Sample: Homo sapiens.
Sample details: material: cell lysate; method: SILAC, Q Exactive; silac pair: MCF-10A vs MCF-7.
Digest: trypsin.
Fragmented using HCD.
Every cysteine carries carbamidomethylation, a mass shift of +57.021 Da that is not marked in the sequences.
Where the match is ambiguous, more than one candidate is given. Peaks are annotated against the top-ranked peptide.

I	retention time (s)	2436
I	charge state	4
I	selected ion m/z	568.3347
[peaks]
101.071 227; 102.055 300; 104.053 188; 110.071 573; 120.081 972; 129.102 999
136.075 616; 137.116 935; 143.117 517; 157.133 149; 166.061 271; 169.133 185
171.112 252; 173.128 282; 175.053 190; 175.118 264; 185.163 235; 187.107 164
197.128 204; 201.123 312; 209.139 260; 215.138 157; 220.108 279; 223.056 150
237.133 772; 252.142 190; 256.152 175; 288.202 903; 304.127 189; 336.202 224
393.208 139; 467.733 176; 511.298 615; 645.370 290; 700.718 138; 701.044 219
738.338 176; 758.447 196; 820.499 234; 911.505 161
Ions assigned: 110.07 (imm(H)), 120.08 (imm(F)), 136.08 (imm(Y)), 175.12 (y1), 209.14 (a2), 237.13 (b2), 288.20 (y2), 336.20 (b3), 645.37 (y5), 758.45 (y6)
Best hit: VHVIFNYKGKNVLINKDIR
How sure: 90%
PTMs: none
Chemical formula: C105H172N30O26
Monoisotopic mass: 2269.3059 Da
Mass error: +1.7 ppm
Taxon: Homo sapiens